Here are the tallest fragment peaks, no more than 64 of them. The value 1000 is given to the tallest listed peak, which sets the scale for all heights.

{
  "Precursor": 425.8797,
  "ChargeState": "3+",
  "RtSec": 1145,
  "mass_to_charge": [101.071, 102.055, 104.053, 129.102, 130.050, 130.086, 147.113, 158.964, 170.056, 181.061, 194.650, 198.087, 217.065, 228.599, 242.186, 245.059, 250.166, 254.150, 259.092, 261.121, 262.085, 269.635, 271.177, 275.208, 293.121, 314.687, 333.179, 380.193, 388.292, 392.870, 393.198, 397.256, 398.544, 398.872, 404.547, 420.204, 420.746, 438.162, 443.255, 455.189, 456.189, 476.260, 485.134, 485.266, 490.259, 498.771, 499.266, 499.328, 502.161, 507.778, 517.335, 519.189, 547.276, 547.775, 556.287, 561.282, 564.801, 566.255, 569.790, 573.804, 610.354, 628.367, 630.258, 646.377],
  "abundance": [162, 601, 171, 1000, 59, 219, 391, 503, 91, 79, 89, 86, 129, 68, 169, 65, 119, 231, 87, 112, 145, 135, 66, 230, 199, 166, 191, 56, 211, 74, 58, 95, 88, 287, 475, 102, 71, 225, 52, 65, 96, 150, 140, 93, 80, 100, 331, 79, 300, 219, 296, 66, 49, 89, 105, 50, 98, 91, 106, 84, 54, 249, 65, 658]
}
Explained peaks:
147.113: y1
275.208: y2
388.292: y3
194.650: y3^2
517.335: y4
646.377: y5
443.255: y7^2
507.778: y8^2
564.801: y9^2
262.085: b2
502.161: b4
630.258: b5
129.102: y1-H2O
130.086: y1-NH3
499.328: y4-H2O
250.166: y4-H2O^2
628.367: y5-H2O
314.687: y5-H2O^2
498.771: y8-H2O^2
499.266: y8-NH3^2
556.287: y9-NH3^2
198.087: b2-CH4SO
245.059: b2-NH3
438.162: b4-CH4SO
485.134: b4-NH3
566.255: b5-CH4SO
404.547: parent-CH4SO^3
420.204: parent-NH3^3
242.186: int. LK
259.092: int. EE
102.055: imm E
104.053: imm M
Likeliest peptide: M(+15.99)NEE(-18.01)KEELKK - 55% or M(+15.99)NEEKE(-18.01)ELKK - 20% or M(+15.99)NE(-18.01)EKEELKK - 10% or M(+15.99)NEEKEE(-18.01)LKK - 5%
The site of the modification is ambiguous.
Protein match: TNFAIP3-interacting protein 1 (TNIP1, Q15025); Organism: Homo sapiens

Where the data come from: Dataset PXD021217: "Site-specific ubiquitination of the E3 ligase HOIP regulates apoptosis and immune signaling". The material is from Homo sapiens. Experimental condition: strain: HEK293T; material: cells; extract: GST-linear TUBE pulldown, in-gel tryptic digest. Digested with trypsin. Note that the data were acquired on Q Exactive with HCD fragmentation.